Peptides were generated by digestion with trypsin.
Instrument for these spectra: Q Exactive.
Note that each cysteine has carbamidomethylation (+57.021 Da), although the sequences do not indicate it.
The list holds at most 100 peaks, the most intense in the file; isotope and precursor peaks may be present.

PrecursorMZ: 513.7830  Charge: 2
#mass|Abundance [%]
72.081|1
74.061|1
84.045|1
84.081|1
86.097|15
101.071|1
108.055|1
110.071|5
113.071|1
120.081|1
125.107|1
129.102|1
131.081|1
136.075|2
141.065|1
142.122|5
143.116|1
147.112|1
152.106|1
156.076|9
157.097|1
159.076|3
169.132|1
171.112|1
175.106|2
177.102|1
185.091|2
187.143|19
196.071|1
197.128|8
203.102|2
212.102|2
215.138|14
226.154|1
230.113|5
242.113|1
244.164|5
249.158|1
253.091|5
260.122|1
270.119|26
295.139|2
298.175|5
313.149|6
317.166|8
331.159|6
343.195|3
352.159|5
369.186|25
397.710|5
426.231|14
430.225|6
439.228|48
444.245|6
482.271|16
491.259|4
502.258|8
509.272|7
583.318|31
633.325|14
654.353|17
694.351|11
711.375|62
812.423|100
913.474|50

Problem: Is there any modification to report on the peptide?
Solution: No, nothing to report.

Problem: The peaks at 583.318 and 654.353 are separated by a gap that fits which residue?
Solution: The distance between the peaks is 71.035, which fits the residue mass of alanine (A), 71.037.

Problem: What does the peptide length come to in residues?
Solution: Number of residues: 10.

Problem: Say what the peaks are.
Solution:
mz,ion
156.076,y1 +H
270.119,y2 +N
369.186,y3 +V
482.271,y4 +I
583.318,y5 +T
654.353,y6 +A
711.375,y7 +G
812.423,y8 +T
913.474,y9 +T
215.138,b2 +IT
444.245,b5 +TGA
253.091,y2-NH3
352.159,y3-NH3
694.351,y7-NH3
397.710,y8-H2O^2
197.128,b2-H2O
298.175,b3-H2O
426.231,b5-H2O
187.143,a2
131.081,int TG-CO
141.065,int TG-H2O
159.076,int TG
175.106,int TT-CO
185.091,int TT-H2O
203.102,int TT
212.102,int TGA-H2O
230.113,int TGA
242.113,int TTG-H2O
260.122,int TTG
331.159,int TTGA
343.195,int GATI
72.081,imm(V)
74.061,imm(T)
86.097,imm(L/I)
110.071,imm(H)

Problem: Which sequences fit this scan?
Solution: ITTGATIVNH
Estimated probability: 99%
Close rivals: none

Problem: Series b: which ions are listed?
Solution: b2 and b5.